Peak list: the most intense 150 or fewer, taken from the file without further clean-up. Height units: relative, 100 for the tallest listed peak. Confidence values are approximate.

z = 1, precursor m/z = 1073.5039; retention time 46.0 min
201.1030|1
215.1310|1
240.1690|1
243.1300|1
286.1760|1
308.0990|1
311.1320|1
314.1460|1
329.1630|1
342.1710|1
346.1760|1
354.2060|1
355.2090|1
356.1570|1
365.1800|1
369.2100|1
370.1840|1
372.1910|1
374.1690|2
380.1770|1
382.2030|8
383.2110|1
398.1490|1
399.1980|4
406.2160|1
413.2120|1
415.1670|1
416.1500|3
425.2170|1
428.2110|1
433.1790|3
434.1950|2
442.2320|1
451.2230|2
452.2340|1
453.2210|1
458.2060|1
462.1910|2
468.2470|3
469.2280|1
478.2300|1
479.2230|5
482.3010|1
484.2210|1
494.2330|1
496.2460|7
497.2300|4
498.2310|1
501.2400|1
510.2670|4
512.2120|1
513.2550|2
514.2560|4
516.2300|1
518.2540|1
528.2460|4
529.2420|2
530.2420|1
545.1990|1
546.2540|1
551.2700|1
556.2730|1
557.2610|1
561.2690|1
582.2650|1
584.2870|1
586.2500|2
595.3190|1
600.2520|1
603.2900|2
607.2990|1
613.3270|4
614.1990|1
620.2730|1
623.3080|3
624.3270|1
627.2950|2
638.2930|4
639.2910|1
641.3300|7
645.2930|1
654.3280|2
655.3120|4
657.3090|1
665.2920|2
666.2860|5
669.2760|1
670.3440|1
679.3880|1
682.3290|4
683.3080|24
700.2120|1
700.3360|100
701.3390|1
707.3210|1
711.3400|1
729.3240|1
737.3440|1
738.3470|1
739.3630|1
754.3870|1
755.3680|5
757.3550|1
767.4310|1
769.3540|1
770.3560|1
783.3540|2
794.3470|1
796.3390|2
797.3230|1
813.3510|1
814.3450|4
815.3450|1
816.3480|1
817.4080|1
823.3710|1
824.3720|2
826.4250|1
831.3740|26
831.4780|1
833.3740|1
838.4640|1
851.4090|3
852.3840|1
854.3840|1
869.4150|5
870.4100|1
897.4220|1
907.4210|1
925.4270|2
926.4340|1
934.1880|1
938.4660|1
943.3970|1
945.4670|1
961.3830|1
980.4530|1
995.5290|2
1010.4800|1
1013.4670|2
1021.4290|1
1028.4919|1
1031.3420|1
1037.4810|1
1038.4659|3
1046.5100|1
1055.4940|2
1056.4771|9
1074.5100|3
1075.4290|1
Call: EIMPGINNW (firm, 99%)
PTMs: none
Calculated mass: 1072.5012 Da
Precursor error: -4.2 ppm
Share of listed intensity explained: 63%
Bond coverage: 7 of 8
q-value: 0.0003
Protein: C2 domain-containing protein 5 (C2CD5, Q86YS7)
Position in protein: 710-718
Measured neutral mass: 1072.497 Da
Order taken from the database: E1-I2
Fragment annotation:
m/z 243.1300: b2
m/z 342.1710: int INN
m/z 346.1760: a3
m/z 374.1690: b3
m/z 382.2030: int PGIN
m/z 383.2110: int PGIN isotope
m/z 399.1980: int IMPG
m/z 415.1670: y3-H2O
m/z 433.1790: y3
m/z 453.2210: b4-H2O
m/z 496.2460: int PGINN
m/z 528.2460: b5
m/z 529.2420: y4-NH3
m/z 530.2420: y4-NH3 isotope
m/z 546.2540: y4
m/z 586.2500: y5-NH3
m/z 603.2900: y5
m/z 613.3270: a6
m/z 623.3080: b6-H2O
m/z 641.3300: b6
m/z 683.3080: y6-NH3
m/z 700.3360: y6
m/z 701.3390: y6 isotope
m/z 755.3680: b7
m/z 814.3450: y7-NH3
m/z 815.3450: y7-NH3 isotope
m/z 816.3480: y7-NH3 2nd isotope
m/z 831.3740: y7
m/z 851.4090: b8-H2O
m/z 852.3840: b8-NH3
m/z 869.4150: b8
m/z 870.4100: b8 isotope
m/z 1055.4940: precursor-H2O
m/z 1056.4771: precursor-NH3

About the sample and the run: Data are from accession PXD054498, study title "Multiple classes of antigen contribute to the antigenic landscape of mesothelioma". The origin of the sample is Homo sapiens. The experiment did not involve protease digestion of the sample. MS/MS acquired on Bruker Daltonics timsTOF series.